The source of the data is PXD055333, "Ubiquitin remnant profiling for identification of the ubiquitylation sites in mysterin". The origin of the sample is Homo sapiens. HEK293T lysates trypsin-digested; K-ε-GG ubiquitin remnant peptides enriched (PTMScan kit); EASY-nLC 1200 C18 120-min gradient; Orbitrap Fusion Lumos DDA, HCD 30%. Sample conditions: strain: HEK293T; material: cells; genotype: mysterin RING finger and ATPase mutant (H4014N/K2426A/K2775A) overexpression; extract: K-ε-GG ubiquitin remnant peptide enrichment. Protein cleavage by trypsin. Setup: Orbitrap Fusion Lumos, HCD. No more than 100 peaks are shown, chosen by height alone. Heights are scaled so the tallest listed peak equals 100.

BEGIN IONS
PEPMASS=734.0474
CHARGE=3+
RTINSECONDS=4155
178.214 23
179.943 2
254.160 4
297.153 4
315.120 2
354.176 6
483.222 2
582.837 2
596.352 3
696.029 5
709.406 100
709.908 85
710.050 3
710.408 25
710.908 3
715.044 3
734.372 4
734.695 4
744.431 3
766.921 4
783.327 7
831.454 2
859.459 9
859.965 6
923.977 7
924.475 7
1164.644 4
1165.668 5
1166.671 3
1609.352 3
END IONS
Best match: [Gln->pyro-Glu]-QK[GG]ENADPRPPVQFPNLPR
P(correct): 0.90
Mass error: +0.9 ppm | Intensity explained: 81% | Species: Homo sapiens | Observed mass: 2199.120 Da | Order not fixed by the main ion series: Q1-K2, N4-A5, P7-R8, P9-F13, P14-R18
Peak identities:
596.352  y5
1164.644  y10
582.837  y10^2+
709.406  y12^2+
766.921  y13^2+
859.459  y15^2+
923.977  y16^2+
354.176  b2
483.222  b3
783.327  b6
254.160  y2-H2O
709.908  y12^2+ M+1
710.408  y12^2+ M+2
710.908  y12^2+ M+3
859.965  y15^2+ M+1
924.475  y16^2+ M+1